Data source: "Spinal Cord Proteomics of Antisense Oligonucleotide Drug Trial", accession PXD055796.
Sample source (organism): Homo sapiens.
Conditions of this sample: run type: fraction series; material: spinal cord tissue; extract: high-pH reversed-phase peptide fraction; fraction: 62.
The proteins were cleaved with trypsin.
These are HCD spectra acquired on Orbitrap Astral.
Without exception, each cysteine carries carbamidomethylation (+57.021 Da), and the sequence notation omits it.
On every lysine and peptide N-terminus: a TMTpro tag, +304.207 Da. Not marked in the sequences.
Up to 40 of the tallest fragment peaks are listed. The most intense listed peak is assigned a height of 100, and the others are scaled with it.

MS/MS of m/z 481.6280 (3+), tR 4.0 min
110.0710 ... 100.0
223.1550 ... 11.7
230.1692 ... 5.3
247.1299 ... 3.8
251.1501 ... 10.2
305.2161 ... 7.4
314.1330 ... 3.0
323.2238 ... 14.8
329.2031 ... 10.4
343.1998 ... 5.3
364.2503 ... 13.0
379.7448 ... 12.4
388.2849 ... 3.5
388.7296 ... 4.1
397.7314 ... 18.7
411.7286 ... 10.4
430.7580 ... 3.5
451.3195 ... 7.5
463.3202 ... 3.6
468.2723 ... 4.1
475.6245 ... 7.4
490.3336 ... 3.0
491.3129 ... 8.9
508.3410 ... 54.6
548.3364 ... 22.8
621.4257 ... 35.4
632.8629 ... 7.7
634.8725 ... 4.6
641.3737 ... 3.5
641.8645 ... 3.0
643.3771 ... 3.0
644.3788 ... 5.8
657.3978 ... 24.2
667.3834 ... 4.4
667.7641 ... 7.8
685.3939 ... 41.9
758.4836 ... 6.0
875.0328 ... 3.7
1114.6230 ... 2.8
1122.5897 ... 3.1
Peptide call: SVGHHLGK
Conf.: 99%
Modifications: only the fixed ones; Calculated monoisotopic mass: 1441.8651 Da; Explained intensity: 78%; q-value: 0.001; Source protein: NAD(P)H dehydrogenase [quinone] 1 (NQO1, P15559); Taxon: Homo sapiens; Cleavage: one end was not made by the enzyme; Order not shown by the fragments: S1-V2
What each peak is: 110.0710 [Imm-H], 223.1550 [int. HL-CO], 251.1501 [int. HL], 305.2161 [whole tag], 343.1998 [b4++], 364.2503 [a1+], 379.7448 [y4++], 411.7286 [b5++], 451.3195 [y1+], 463.3202 [a2+], 468.2723 [b6++], 475.6245 [p-H2O+++], 490.3336 [y2-H2O+], 491.3129 [b2+], 508.3410 [y2+], 548.3364 [b3+], 621.4257 [y3+], 657.3978 [a4+], 667.3834 [b4-H2O+], 685.3939 [b4+], 758.4836 [y4+]